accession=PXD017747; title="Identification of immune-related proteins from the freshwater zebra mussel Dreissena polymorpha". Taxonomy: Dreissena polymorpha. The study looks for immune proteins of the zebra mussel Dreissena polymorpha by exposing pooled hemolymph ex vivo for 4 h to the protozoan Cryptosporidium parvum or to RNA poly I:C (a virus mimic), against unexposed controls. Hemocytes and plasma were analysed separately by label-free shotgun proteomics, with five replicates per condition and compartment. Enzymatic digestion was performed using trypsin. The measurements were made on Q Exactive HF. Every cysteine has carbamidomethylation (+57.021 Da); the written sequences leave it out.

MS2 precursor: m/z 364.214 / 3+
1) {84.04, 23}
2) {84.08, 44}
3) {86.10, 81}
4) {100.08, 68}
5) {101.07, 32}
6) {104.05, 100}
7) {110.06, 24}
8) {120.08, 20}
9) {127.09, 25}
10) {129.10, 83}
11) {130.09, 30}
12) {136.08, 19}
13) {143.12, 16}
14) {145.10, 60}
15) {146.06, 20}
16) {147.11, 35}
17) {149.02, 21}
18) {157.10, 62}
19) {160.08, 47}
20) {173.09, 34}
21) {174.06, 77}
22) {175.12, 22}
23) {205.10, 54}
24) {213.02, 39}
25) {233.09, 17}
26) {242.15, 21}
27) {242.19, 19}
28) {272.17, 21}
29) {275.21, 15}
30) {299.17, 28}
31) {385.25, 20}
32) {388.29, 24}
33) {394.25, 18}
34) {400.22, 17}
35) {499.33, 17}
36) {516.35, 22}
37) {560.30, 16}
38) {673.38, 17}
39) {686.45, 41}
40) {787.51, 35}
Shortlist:
#1 ATMTGLQLKK - very strong
Mods: none
Formula: C47H87N13O14S
Bond coverage: 7 of 9
Organism: Dreissena polymorpha
Neutral mass: 1089.620 Da
Explained peaks:
147.11 y1
275.21 y2
388.29 y3
516.35 y4
686.45 y6
394.25 y7^2
173.09 b2
129.10 y1-18
130.09 y1-17
499.33 y4-17
145.10 a2
299.17 int(GLQ)
400.22 int(TGLQ)
84.04 imm. Q-17
84.08 imm. K-17
86.10 imm. L/I
101.07 imm. Q
104.05 imm. M